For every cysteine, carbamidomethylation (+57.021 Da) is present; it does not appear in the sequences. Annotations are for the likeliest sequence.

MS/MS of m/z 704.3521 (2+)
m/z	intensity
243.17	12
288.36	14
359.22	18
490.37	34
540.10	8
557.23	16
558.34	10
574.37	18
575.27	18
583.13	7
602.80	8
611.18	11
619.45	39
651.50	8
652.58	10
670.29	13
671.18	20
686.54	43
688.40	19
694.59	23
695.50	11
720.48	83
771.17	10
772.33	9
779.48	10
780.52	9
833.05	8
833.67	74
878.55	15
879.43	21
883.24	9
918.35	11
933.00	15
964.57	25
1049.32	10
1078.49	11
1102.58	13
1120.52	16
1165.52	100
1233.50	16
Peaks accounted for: 288.36 -> y2 +LR | 359.22 -> y3 +A | 490.37 -> y4 +M | 619.45 -> y5 +E | 720.48 -> y6 +T | 833.67 -> y7 +L | 964.57 -> y8 +M | 1078.49 -> y9 +N | 540.10 -> y9++ | 1165.52 -> y10 +S | 583.13 -> y10++ | 243.17 -> b2 +IE | 575.27 -> b5 +SNM | 688.40 -> b6 +L | 918.35 -> b8 +TE | 1120.52 -> b10 +MA | 574.37 -> y10-H2O++ | 557.23 -> b5-H2O | 670.29 -> b6-H2O | 1102.58 -> b10-H2O
Top candidate: IESNMLTEMALR
Confidence in the match: confident
Could also be: none in contention
Modifications: none; Elemental formula: C58H102N16O20S2; Monoisotopic mass: 1406.6898 Da; Share of listed intensity explained: 67%; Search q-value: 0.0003

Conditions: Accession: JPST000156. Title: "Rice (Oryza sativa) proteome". The sample comes from Oryza sativa. Sample conditions: material: undifferentiated cultured cells; extract: tryptic digest. The sample was digested using trypsin. Measured on LTQ Orbitrap. Fragment m/z values are accurate only to about 0.5.